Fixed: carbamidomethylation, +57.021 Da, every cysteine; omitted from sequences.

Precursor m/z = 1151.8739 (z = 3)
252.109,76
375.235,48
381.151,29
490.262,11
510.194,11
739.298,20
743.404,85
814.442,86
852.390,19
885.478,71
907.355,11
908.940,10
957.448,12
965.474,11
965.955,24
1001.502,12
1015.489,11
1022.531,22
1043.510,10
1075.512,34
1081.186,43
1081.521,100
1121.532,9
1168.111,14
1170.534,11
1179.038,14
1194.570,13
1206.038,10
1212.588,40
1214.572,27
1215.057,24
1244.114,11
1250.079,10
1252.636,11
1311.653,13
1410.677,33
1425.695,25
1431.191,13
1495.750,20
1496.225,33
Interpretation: KNHEEEMNALRGQVGGDVNVEM(ox)DAAPGVDLSR 0.40 / KNHEEEM(ox)NALRGQVGGDVNVEMDAAPGVDLSR 0.15 / another sequence or form 0.45
Neutral mass: 3452.600 Da
Fragment matches (first sequence): y8 = 814.442, y7 = 743.404, y9 = 885.478, y3 = 375.235, y12-CH4SO = 1212.588, int NHE = 381.151, y14-CH4SO = 1425.695, y13-CH4SO = 1311.653, int NHEE = 510.194, y4 = 490.262

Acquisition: Organism(s): Homo sapiens. Sample details: strain: HBLAK; material: cultured cells; genotype: empty vector control; health: benign urothelial; medium: CnT-Prime epithelial culture medium. Cleaved with trypsin. Which instrument and fragmentation? Q Exactive and HCD.